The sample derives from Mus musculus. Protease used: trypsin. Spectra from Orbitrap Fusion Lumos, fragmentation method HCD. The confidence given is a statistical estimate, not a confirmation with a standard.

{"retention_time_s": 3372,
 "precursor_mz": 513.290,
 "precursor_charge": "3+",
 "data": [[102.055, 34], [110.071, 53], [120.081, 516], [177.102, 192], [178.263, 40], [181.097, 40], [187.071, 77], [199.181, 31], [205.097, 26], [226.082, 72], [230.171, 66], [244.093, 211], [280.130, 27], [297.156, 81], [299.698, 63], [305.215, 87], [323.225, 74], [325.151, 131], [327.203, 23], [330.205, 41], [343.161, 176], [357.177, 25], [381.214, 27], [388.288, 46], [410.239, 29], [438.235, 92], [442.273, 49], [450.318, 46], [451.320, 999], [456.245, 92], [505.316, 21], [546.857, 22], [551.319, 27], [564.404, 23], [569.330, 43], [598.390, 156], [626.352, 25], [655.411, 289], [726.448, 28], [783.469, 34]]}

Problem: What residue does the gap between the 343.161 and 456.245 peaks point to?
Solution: The peaks are 113.084 apart, matching leucine or isoleucine (L/I) with residue mass 113.084.

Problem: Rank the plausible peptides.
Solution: ENVLIGEGAGFK[TMTpro] (99%)

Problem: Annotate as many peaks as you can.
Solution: {"451.320": "y1", "598.390": "y2", "299.698": "y2 2+", "655.411": "y3", "726.448": "y4", "783.469": "y5", "244.093": "b2", "343.161": "b3", "456.245": "b4", "569.330": "b5", "626.352": "b6", "226.082": "b2-H2O", "325.151": "b3-H2O", "438.235": "b4-H2O", "551.319": "b5-H2O", "102.055": "a1", "177.102": "int(GF-CO)", "187.071": "int(GE)", "205.097": "int(GF)", "327.203": "int(NVL)", "357.177": "int(IGEG)", "120.081": "imm(F)", "305.215": "tag ion"}

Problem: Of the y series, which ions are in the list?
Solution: y1, y2, y3, y4 and y5.

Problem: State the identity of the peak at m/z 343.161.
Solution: Identity of m/z 343.161: b3 - the first 3 residues (ENV), charge 1+.